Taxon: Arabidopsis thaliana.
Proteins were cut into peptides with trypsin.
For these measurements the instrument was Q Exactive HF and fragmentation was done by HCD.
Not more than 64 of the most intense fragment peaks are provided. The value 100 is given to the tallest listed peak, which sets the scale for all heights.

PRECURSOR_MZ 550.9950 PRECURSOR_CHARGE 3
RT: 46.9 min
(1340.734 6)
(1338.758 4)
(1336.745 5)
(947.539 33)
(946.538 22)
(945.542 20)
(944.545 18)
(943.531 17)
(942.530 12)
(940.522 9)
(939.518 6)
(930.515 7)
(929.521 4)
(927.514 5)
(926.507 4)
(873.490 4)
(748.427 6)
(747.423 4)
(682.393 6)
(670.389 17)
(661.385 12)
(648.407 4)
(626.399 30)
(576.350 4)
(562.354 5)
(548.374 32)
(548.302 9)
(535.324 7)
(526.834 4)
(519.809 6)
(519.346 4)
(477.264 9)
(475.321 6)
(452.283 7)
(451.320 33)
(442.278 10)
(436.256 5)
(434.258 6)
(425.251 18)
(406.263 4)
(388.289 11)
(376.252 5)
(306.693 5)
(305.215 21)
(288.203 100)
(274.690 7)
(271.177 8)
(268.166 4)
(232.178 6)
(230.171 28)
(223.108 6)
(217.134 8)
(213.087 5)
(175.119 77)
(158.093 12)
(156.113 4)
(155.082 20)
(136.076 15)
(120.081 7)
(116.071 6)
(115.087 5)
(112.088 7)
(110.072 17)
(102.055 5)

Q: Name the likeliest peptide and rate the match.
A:
1. (+304.21)-EK(+304.21)DGIPDLR, 0.99

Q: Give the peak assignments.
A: 175.12 y1 | 288.20 y2 | 670.39 y6 | 434.26 b1 | 519.81 b4++ | 576.35 b5++ | 682.39 b7++ | 158.09 y1-NH3 | 271.18 y2-NH3 | 406.26 a1 | 268.17 int(GIP) | 102.06 imm E | 112.09 imm R-NH3 | 305.22 intact tag
Another precursor seems to contribute: (+304.21)-GDALPGLR, 2+, precursor 551.83. Ions: 442.28 y4 | 477.26 b2 | 548.30 b3 | 626.40 y6 | 661.39 b4